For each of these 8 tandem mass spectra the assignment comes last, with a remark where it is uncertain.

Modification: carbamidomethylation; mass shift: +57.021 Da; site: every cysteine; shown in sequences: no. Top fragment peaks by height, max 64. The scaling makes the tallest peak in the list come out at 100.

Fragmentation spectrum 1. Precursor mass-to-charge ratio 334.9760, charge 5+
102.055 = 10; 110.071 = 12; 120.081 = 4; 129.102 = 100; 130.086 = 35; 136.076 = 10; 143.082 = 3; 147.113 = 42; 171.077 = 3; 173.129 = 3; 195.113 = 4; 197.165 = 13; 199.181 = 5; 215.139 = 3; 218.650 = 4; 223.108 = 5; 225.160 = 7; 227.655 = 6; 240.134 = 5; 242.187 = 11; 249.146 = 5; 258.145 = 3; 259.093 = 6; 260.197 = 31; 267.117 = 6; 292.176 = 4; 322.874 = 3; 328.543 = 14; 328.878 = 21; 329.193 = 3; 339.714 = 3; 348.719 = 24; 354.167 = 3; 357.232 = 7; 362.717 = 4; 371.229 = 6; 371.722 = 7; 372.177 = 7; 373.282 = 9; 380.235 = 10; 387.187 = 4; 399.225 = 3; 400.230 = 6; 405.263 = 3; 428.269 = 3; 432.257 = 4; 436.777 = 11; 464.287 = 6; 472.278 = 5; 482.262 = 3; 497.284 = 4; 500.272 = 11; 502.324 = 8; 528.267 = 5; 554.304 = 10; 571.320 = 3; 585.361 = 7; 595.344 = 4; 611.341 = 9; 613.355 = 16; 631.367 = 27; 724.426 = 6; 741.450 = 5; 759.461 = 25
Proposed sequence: no confident match
Neutral mass: 1669.844 Da

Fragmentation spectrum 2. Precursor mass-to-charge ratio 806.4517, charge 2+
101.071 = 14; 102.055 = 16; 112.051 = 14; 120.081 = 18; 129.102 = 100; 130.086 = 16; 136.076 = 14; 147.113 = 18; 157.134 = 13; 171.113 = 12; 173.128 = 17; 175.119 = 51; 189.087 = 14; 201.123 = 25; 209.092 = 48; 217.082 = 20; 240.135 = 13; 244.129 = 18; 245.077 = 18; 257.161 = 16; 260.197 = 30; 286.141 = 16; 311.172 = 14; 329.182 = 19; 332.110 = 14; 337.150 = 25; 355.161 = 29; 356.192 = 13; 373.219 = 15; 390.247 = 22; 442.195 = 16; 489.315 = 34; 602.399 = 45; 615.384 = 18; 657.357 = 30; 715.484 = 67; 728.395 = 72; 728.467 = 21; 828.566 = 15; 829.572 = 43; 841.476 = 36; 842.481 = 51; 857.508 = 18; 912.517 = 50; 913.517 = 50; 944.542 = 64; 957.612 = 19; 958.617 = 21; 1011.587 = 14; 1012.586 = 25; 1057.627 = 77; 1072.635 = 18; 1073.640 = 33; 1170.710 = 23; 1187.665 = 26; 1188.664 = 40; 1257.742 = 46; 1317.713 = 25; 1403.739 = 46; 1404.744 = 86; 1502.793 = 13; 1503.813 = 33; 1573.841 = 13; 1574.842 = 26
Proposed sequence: unassigned
Neutral mass: 1610.889 Da

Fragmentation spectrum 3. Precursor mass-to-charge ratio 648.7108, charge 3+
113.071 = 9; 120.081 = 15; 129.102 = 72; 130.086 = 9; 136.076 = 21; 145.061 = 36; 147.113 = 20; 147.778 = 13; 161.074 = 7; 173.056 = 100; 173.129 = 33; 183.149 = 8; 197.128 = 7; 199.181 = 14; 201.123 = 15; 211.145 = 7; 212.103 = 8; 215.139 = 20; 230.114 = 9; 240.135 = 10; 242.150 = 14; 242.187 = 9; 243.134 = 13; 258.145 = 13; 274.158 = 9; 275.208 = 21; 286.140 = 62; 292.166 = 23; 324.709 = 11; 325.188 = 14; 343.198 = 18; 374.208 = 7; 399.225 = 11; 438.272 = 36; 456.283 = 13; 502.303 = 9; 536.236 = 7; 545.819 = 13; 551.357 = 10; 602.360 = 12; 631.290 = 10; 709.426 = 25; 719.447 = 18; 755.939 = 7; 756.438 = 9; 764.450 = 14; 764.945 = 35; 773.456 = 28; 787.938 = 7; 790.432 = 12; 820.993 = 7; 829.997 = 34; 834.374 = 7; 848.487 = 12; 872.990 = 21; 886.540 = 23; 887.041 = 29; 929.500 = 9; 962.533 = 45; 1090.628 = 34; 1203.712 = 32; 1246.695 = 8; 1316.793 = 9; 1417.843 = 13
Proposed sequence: [Acetyl]-ELIQTILKNEAPIYKK selected as M+1 0.99
Neutral mass: 1943.111 Da (M+1 peak)
Peak labels:
113.071 = 9 <unknown>; 120.081 = 15 <unknown>; 129.102 = 72 <y1-H2O+>; 130.086 = 9 <y1-NH3+>; 136.076 = 21 <immonium Y>; 145.061 = 36 <unknown>; 147.113 = 20 <y1+>; 147.778 = 13 <unknown>; 161.074 = 7 <unknown>; 173.056 = 100 <unknown>; 173.129 = 33 <unknown>; 183.149 = 8 <PI-CO internal>; 197.128 = 7 <TI-H2O internal>; 199.181 = 14 <unknown>; 201.123 = 15 <unknown>; 211.145 = 7 <PI internal>; 212.103 = 8 <QT-H2O internal>; 215.139 = 20 <TI internal>; 230.114 = 9 <QT internal>; 240.135 = 10 <unknown>; 242.150 = 14 <IQ internal>; 242.187 = 9 <LK internal>; 243.134 = 13 <unknown>; 258.145 = 13 <unknown>; 274.158 = 9 <unknown>; 275.208 = 21 <y2+>; 286.140 = 62 <unknown>; 292.166 = 23 <YK internal>; 324.709 = 11 <y5++>; 325.188 = 14 <IQT-H2O internal>; 343.198 = 18 <IQT internal>; 374.208 = 7 <PIY internal>; 399.225 = 11 <unknown>; 438.272 = 36 <y3+>; 456.283 = 13 <LIQT internal>; 502.303 = 9 <PIYK internal>; 536.236 = 7 <unknown>; 545.819 = 13 <y9++>; 551.357 = 10 <y4+>; 602.360 = 12 <y10++>; 631.290 = 10 <unknown>; 709.426 = 25 <y12++>; 719.447 = 18 <y6+>; 755.939 = 7 <unknown>; 756.438 = 9 <unknown>; 764.450 = 14 <y13-H2O++>; 764.945 = 35 <y13-NH3++>; 773.456 = 28 <y13++>; 787.938 = 7 <unknown>; 790.432 = 12 <unknown>; 820.993 = 7 <y14-H2O++>; 829.997 = 34 <y14++>; 834.374 = 7 <unknown>; 848.487 = 12 <y7+>; 872.990 = 21 <unknown>; 886.540 = 23 <y15++>; 887.041 = 29 <y15++ M+1>; 929.500 = 9 <unknown>; 962.533 = 45 <y8+>; 1090.628 = 34 <y9+>; 1203.712 = 32 <y10+>; 1246.695 = 8 <unknown>; 1316.793 = 9 <y11+>; 1417.843 = 13 <y12+>

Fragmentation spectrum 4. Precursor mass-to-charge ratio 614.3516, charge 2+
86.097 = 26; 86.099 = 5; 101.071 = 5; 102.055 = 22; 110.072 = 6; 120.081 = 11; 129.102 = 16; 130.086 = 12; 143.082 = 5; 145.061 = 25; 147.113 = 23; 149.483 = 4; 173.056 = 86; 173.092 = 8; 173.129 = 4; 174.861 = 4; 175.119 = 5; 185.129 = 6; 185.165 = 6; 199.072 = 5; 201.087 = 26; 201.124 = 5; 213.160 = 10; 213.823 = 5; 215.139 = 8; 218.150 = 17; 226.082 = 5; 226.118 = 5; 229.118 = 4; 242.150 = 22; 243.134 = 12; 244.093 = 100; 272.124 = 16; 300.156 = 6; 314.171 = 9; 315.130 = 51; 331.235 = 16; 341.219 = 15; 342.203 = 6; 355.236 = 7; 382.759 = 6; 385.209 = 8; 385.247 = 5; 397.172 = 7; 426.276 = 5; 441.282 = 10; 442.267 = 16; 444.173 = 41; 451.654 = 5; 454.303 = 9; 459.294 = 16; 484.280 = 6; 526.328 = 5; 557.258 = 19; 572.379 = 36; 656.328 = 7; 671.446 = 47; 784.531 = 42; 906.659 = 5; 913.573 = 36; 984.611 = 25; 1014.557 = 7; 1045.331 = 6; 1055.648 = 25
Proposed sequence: [Acetyl]-EAAELVLQIAK selected as M+1 0.99
Neutral mass: 1226.689 Da (M+1 peak)
Peak labels:
86.097 = 26 <immonium L/I>; 86.099 = 5 <unknown>; 101.071 = 5 <immonium Q>; 102.055 = 22 <immonium E>; 110.072 = 6 <unknown>; 120.081 = 11 <unknown>; 129.102 = 16 <y1-H2O+>; 130.086 = 12 <y1-NH3+>; 143.082 = 5 <unknown>; 145.061 = 25 <unknown>; 147.113 = 23 <y1+>; 149.483 = 4 <unknown>; 173.056 = 86 <unknown>; 173.092 = 8 <unknown>; 173.129 = 4 <unknown>; 174.861 = 4 <unknown>; 175.119 = 5 <unknown>; 185.129 = 6 <unknown>; 185.165 = 6 <unknown>; 199.072 = 5 <unknown>; 201.087 = 26 <unknown>; 201.124 = 5 <y2-NH3+>; 213.160 = 10 <unknown>; 213.823 = 5 <unknown>; 215.139 = 8 <unknown>; 218.150 = 17 <y2+>; 226.082 = 5 <unknown>; 226.118 = 5 <unknown>; 229.118 = 4 <unknown>; 242.150 = 22 <unknown>; 243.134 = 12 <unknown>; 244.093 = 100 <unknown>; 272.124 = 16 <AAE internal>; 300.156 = 6 <unknown>; 314.171 = 9 <AEL internal>; 315.130 = 51 <unknown>; 331.235 = 16 <y3+>; 341.219 = 15 <VLQ internal>; 342.203 = 6 <ELV internal>; 355.236 = 7 <LQI internal>; 382.759 = 6 <unknown>; 385.209 = 8 <AAEL internal>; 385.247 = 5 <unknown>; 397.172 = 7 <unknown>; 426.276 = 5 <LQIA internal>; 441.282 = 10 <y4-H2O+>; 442.267 = 16 <y4-NH3+>; 444.173 = 41 <unknown>; 451.654 = 5 <unknown>; 454.303 = 9 <LVLQ internal>; 459.294 = 16 <y4+>; 484.280 = 6 <unknown>; 526.328 = 5 <unknown>; 557.258 = 19 <unknown>; 572.379 = 36 <y5+>; 656.328 = 7 <unknown>; 671.446 = 47 <y6+>; 784.531 = 42 <y7+>; 906.659 = 5 <unknown>; 913.573 = 36 <y8+>; 984.611 = 25 <y9+>; 1014.557 = 7 <unknown>; 1045.331 = 6 <unknown>; 1055.648 = 25 <y10+>

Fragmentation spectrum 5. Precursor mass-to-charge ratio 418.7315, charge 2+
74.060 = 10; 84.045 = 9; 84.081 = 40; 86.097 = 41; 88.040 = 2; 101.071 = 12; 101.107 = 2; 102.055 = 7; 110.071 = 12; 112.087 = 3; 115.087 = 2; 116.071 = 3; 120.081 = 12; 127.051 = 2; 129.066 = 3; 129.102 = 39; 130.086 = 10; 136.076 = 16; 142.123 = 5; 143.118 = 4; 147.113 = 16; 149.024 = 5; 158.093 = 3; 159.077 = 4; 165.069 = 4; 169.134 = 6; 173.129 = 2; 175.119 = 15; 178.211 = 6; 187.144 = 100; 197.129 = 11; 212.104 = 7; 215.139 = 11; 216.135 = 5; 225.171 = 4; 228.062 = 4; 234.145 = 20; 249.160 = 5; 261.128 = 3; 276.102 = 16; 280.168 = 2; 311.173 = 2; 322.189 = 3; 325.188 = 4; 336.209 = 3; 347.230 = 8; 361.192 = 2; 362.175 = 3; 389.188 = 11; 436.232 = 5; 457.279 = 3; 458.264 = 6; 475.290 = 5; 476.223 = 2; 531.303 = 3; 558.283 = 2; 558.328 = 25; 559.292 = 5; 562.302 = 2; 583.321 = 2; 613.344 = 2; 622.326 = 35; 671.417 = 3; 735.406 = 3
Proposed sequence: TIM[Oxidation]QISK 0.99
Neutral mass: 835.448 Da
Peak labels:
74.060 = 10 <a1+>; 84.045 = 9 <immonium Q-NH3>; 84.081 = 40 <immonium K-NH3>; 86.097 = 41 <immonium L/I>; 88.040 = 2 <unknown>; 101.071 = 12 <immonium Q>; 101.107 = 2 <immonium K>; 102.055 = 7 <unknown>; 110.071 = 12 <unknown>; 112.087 = 3 <unknown>; 115.087 = 2 <unknown>; 116.071 = 3 <unknown>; 120.081 = 12 <unknown>; 127.051 = 2 <unknown>; 129.066 = 3 <unknown>; 129.102 = 39 <y1-H2O+>; 130.086 = 10 <y1-NH3+>; 136.076 = 16 <unknown>; 142.123 = 5 <unknown>; 143.118 = 4 <unknown>; 147.113 = 16 <y1+>; 149.024 = 5 <unknown>; 158.093 = 3 <unknown>; 159.077 = 4 <unknown>; 165.069 = 4 <unknown>; 169.134 = 6 <unknown>; 173.129 = 2 <unknown>; 175.119 = 15 <unknown>; 178.211 = 6 <unknown>; 187.144 = 100 <a2+>; 197.129 = 11 <b2-H2O+>; 212.104 = 7 <unknown>; 215.139 = 11 <b2+>; 216.135 = 5 <y2-H2O+>; 225.171 = 4 <unknown>; 228.062 = 4 <unknown>; 234.145 = 20 <y2+>; 249.160 = 5 <unknown>; 261.128 = 3 <IM[Oxidation] internal>; 276.102 = 16 <M[Oxidation]Q internal>; 280.168 = 2 <unknown>; 311.173 = 2 <unknown>; 322.189 = 3 <unknown>; 325.188 = 4 <unknown>; 336.209 = 3 <unknown>; 347.230 = 8 <y3+>; 361.192 = 2 <unknown>; 362.175 = 3 <b3+>; 389.188 = 11 <IM[Oxidation]Q internal>; 436.232 = 5 <unknown>; 457.279 = 3 <y4-H2O+>; 458.264 = 6 <y4-NH3+>; 475.290 = 5 <y4+>; 476.223 = 2 <M[Oxidation]QIS internal>; 531.303 = 3 <unknown>; 558.283 = 2 <unknown>; 558.328 = 25 <y5-CH4SO+>; 559.292 = 5 <unknown>; 562.302 = 2 <unknown>; 583.321 = 2 <unknown>; 613.344 = 2 <unknown>; 622.326 = 35 <y5+>; 671.417 = 3 <y6-CH4SO+>; 735.406 = 3 <y6+>

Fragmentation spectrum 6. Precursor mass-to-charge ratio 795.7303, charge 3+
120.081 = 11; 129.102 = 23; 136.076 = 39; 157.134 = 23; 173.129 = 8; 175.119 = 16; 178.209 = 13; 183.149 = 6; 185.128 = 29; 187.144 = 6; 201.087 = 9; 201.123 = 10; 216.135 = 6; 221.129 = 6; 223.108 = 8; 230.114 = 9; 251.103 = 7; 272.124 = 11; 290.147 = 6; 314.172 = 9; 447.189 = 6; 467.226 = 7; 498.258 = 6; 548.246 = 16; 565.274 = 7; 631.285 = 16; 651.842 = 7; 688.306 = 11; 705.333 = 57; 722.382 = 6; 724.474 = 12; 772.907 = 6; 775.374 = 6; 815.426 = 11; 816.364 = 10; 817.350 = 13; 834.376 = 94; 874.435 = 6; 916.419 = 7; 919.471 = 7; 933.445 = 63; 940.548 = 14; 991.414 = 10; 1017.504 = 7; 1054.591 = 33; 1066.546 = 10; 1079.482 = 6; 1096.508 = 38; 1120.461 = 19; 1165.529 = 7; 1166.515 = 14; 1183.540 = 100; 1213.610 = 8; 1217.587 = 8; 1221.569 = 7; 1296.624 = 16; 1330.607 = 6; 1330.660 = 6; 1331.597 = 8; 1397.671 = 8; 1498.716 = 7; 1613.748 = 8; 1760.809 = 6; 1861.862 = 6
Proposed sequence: none found
Neutral mass: 2384.169 Da

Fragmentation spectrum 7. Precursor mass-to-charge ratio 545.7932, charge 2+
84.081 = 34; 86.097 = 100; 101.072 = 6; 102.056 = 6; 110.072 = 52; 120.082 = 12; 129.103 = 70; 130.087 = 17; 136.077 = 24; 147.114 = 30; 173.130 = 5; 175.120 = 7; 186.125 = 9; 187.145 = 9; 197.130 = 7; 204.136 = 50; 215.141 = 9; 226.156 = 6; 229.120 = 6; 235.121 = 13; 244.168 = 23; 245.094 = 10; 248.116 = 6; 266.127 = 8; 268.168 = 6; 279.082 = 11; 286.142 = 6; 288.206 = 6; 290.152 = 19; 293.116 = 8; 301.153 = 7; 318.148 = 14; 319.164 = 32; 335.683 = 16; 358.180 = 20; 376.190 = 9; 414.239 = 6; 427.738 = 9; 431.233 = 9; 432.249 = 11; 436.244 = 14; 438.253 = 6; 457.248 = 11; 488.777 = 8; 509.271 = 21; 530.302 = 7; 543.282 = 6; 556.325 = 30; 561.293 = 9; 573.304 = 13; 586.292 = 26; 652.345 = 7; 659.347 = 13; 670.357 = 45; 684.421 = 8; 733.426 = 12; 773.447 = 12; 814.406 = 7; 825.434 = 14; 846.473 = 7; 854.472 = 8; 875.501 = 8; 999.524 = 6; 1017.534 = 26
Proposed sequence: LDLM[Oxidation]GLIN[Deamidated]GK 0.99
Neutral mass: 1089.572 Da
Peak labels:
84.081 = 34 <immonium K-NH3>; 86.097 = 100 <immonium L/I>; 101.072 = 6 <unknown>; 102.056 = 6 <unknown>; 110.072 = 52 <unknown>; 120.082 = 12 <unknown>; 129.103 = 70 <y1-H2O+>; 130.087 = 17 <y1-NH3+>; 136.077 = 24 <unknown>; 147.114 = 30 <y1+>; 173.130 = 5 <unknown>; 175.120 = 7 <unknown>; 186.125 = 9 <y2-H2O+>; 187.145 = 9 <unknown>; 197.130 = 7 <unknown>; 204.136 = 50 <y2+>; 215.141 = 9 <unknown>; 226.156 = 6 <unknown>; 229.120 = 6 <b2+>; 235.121 = 13 <unknown>; 244.168 = 23 <unknown>; 245.094 = 10 <unknown>; 248.116 = 6 <unknown>; 266.127 = 8 <unknown>; 268.168 = 6 <unknown>; 279.082 = 11 <unknown>; 286.142 = 6 <IN[Deamidated]G internal>; 288.206 = 6 <unknown>; 290.152 = 19 <unknown>; 293.116 = 8 <unknown>; 301.153 = 7 <y3-H2O+>; 318.148 = 14 <LM[Oxidation]G internal>; 319.164 = 32 <y3+>; 335.683 = 16 <unknown>; 358.180 = 20 <unknown>; 376.190 = 9 <unknown>; 414.239 = 6 <y4-H2O+>; 427.738 = 9 <unknown>; 431.233 = 9 <LM[Oxidation]GL internal>; 432.249 = 11 <y4+>; 436.244 = 14 <unknown>; 438.253 = 6 <unknown>; 457.248 = 11 <unknown>; 488.777 = 8 <unknown>; 509.271 = 21 <unknown>; 530.302 = 7 <unknown>; 543.282 = 6 <unknown>; 556.325 = 30 <unknown>; 561.293 = 9 <unknown>; 573.304 = 13 <unknown>; 586.292 = 26 <unknown>; 652.345 = 7 <unknown>; 659.347 = 13 <b6+>; 670.357 = 45 <unknown>; 684.421 = 8 <unknown>; 733.426 = 12 <unknown>; 773.447 = 12 <unknown>; 814.406 = 7 <unknown>; 825.434 = 14 <unknown>; 846.473 = 7 <unknown>; 854.472 = 8 <unknown>; 875.501 = 8 <unknown>; 999.524 = 6 <unknown>; 1017.534 = 26 <unknown>

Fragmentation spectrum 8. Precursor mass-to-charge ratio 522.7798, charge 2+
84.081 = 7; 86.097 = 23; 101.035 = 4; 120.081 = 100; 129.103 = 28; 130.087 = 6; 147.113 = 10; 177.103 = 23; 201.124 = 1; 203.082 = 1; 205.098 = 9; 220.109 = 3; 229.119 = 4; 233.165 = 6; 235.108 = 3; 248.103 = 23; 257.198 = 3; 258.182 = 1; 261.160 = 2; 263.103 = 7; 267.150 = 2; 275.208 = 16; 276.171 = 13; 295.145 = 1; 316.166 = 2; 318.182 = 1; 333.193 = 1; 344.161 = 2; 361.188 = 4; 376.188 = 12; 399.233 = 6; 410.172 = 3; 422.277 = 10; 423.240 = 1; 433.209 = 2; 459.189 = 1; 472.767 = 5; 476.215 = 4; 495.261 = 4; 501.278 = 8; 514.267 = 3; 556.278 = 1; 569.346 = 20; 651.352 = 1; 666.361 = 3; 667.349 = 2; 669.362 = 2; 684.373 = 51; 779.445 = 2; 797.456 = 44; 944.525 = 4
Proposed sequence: [Acetyl]-GFLDFFKK selected as M+1 0.90
Neutral mass: 1043.545 Da (M+1 peak)
Peak labels:
84.081 = 7 <immonium K-NH3>; 86.097 = 23 <immonium L/I>; 101.035 = 4 <unknown>; 120.081 = 100 <immonium F>; 129.103 = 28 <y1-H2O+>; 130.087 = 6 <y1-NH3+>; 147.113 = 10 <y1+>; 177.103 = 23 <unknown>; 201.124 = 1 <LD-CO internal>; 203.082 = 1 <unknown>; 205.098 = 9 <unknown>; 220.109 = 3 <unknown>; 229.119 = 4 <LD internal>; 233.165 = 6 <FL-CO internal>; 235.108 = 3 <DF-CO internal>; 248.103 = 23 <unknown>; 257.198 = 3 <y2-H2O+>; 258.182 = 1 <y2-NH3+>; 261.160 = 2 <FL internal>; 263.103 = 7 <DF internal>; 267.150 = 2 <FF-CO internal>; 275.208 = 16 <y2+>; 276.171 = 13 <FK internal>; 295.145 = 1 <FF internal>; 316.166 = 2 <unknown>; 318.182 = 1 <unknown>; 333.193 = 1 <unknown>; 344.161 = 2 <unknown>; 361.188 = 4 <unknown>; 376.188 = 12 <FLD internal>; 399.233 = 6 <y6++>; 410.172 = 3 <DFF internal>; 422.277 = 10 <y3+>; 423.240 = 1 <FFK internal>; 433.209 = 2 <unknown>; 459.189 = 1 <unknown>; 472.767 = 5 <y7++>; 476.215 = 4 <unknown>; 495.261 = 4 <unknown>; 501.278 = 8 <unknown>; 514.267 = 3 <unknown>; 556.278 = 1 <unknown>; 569.346 = 20 <y4+>; 651.352 = 1 <unknown>; 666.361 = 3 <y5-H2O+>; 667.349 = 2 <y5-NH3+>; 669.362 = 2 <unknown>; 684.373 = 51 <y5+>; 779.445 = 2 <y6-H2O+>; 797.456 = 44 <y6+>; 944.525 = 4 <y7+>

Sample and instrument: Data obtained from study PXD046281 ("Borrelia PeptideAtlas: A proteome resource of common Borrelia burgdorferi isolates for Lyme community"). Sample organism: Borreliella burgdorferi.